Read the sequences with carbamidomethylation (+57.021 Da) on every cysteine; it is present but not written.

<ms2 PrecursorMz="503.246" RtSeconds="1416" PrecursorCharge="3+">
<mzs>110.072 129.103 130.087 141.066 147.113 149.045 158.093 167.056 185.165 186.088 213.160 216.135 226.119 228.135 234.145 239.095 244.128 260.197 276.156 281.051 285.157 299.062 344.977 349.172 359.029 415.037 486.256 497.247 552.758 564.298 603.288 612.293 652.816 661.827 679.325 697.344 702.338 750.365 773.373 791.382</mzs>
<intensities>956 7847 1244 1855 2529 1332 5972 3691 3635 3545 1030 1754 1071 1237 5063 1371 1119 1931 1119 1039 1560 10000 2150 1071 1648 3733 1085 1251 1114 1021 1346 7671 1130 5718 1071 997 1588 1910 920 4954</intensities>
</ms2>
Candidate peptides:
1) NAVTEDKADSKDSK	0.99
Modifications: none | Theoretical neutral mass: 1506.7162 Da | Intensity explained: 54% | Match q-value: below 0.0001 | Source protein: Uncharacterized protein SAV0385 (SAV0385, P60854) | Position in protein: 180-193 | Neutral mass: 1506.716 Da | Order taken from the database: T4-E5, D6-K7, S10-K11
Annotation:
y(1)-18: 129.10
y(1)-17: 130.09
y(1): 147.11
a(2): 158.09
b(2): 186.09
y(2)-18: 216.14
y(2): 234.15
internal-DK: 244.13
b(3): 285.16
y(3): 349.17
y(9)^2+: 497.25
y(10)-18^2+: 552.76
y(5): 564.30
y(11)-18^2+: 603.29
y(11)^2+: 612.29
y(12)-18^2+: 652.82
y(12)^2+: 661.83
y(6): 679.33
y(13)^2+: 697.34
y(7): 750.37

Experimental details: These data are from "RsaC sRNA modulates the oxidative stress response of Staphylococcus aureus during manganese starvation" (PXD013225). Derived from Staphylococcus aureus. The study examines how the atypical small RNA RsaC of Staphylococcus aureus controls the oxidative stress response, manganese import and nutritional immunity. Label-free proteomics compared cytoplasmic proteins of tested strains grown for 6 h in BHI or in manganese-depleted (chelex-treated) BHI with or without added MnCl2. Sample details: material: cytoplasmic proteins; method: label-free nanoLC-MS/MS. Protease used: trypsin.